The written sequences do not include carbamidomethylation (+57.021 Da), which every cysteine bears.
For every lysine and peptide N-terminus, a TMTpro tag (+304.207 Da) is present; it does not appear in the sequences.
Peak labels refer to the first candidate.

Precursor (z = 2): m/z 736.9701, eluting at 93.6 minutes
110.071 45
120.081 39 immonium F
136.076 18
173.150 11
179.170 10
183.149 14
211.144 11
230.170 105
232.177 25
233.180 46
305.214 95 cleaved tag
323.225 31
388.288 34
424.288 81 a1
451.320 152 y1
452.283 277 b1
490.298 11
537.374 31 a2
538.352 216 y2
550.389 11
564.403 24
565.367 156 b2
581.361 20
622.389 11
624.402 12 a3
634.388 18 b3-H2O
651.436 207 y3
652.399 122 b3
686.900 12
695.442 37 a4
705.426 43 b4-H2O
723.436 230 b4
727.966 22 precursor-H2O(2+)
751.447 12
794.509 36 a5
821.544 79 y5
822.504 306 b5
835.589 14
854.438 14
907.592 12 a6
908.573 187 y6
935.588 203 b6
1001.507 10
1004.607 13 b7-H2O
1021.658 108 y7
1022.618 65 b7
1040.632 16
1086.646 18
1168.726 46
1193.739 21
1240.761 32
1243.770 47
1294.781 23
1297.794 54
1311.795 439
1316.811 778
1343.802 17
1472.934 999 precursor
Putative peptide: FISAVLSK
Estimated confidence: 99%
PTMs: only the fixed ones; Formula: C57[13C]14H119N11[15N]4O17; Theoretical neutral mass: 1471.9259 Da; Precursor mass error: -0.2 ppm; Bonds covered: 7 of 7; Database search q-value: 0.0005; Residues whose order the peaks leave open: none

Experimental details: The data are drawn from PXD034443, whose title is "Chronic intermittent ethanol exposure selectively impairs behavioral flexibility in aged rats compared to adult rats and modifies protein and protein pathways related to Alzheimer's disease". Sample source (organism): Rattus norvegicus. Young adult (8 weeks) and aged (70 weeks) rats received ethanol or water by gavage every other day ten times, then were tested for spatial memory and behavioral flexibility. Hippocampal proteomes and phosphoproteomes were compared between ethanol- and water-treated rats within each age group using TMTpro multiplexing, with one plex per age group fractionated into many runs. Digestion protease: trypsin. Acquired on Q Exactive HF.